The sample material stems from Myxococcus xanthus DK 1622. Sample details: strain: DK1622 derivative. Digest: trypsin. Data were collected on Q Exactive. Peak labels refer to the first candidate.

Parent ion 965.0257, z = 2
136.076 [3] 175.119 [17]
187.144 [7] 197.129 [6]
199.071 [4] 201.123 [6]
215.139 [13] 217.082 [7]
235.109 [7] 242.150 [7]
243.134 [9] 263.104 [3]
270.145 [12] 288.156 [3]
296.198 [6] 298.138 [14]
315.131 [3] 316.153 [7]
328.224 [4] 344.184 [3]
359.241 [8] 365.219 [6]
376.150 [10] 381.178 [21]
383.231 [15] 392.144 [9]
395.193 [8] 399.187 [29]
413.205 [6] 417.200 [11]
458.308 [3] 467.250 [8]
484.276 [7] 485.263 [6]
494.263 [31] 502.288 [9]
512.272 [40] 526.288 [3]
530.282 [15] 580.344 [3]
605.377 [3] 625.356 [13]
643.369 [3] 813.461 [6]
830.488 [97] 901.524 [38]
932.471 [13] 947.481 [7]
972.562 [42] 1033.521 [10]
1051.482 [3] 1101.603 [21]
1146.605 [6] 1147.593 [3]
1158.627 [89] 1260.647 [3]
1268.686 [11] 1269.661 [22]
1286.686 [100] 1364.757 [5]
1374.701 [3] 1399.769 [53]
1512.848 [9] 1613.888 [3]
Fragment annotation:
y1	175.119
y3	359.241
y4	458.308
y5	605.377
y8	830.488
y9	901.524
y10	972.562
y11	1101.603
y12	1158.627
y13	1286.686
y14	1399.769
y15	1512.848
y16	1613.888
b2	217.082
b3	316.153
b4	417.200
b5	530.282
b6	643.369
y8-17	813.461
y13-18	1268.686
y13-17	1269.661
b2-18	199.071
b3-18	298.138
b4-18	399.187
b5-18	512.272
b6-18	625.356
a3	288.156
a5	502.288
int(TL-28)	187.144
int(TL-18)	197.129
int(VT)	201.123
int(TL)	215.139
int(IQ)	242.150
int(QGE)	315.131
int(TLI)	328.224
Hits:
1. ESVTLIQGEAAPGAFVALR 0.99
Molecular formula: C86H141N23O27; Precursor mass error: +0.1 ppm; Cleavages seen: 14 of 18; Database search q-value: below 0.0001; Taxon: Myxococcus xanthus; Measured neutral mass: 1928.037 Da